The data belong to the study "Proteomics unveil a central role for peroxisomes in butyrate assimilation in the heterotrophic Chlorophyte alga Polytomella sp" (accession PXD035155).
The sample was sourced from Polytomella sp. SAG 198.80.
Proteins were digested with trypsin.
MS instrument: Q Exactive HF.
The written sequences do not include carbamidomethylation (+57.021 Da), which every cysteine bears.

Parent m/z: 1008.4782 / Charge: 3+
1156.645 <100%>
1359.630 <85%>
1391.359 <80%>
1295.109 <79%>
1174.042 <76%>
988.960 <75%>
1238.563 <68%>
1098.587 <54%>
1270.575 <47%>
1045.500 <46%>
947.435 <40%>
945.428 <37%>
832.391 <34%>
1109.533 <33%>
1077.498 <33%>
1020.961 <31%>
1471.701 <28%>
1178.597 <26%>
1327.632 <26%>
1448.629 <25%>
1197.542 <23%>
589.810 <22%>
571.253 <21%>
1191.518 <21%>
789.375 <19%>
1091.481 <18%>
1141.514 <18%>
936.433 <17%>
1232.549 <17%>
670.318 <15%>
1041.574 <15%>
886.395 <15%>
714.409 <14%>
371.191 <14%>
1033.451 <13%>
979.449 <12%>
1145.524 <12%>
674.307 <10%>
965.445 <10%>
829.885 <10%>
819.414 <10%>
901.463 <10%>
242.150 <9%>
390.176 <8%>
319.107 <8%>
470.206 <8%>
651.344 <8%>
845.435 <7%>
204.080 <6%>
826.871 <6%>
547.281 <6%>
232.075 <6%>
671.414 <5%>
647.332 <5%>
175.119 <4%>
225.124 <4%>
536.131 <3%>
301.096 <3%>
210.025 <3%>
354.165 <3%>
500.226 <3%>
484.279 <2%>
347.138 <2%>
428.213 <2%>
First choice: LQELEEQIM[+15.9949]TESGPEDERLEALYER
Estimated probability: 0.99
Modifications: oxidation on M9
Calculated mass: 3022.4077 Da
Precursor error: +1.7 ppm
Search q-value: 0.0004
Protein: ABC transporter domain-containing protein (PPAR00522_LOCUS490, A0A7S0UP19)
Fragment annotation: y1 175.119, b2-NH3 225.124, b2 242.150, b3-NH3 354.165, b3 371.191, b4 484.279, y9++ 589.810, y10++ 647.332, y5 651.344, y14++ 832.391, y16++ 947.435, y17-CH4SO++ 988.960, y17++ 1020.961, y18-CH4SO++ 1045.500, y18++ 1077.498, y19-CH4SO++ 1109.533, y19++ 1141.514, y9 1178.597, y20-NH3++ 1197.542, y21++ 1270.575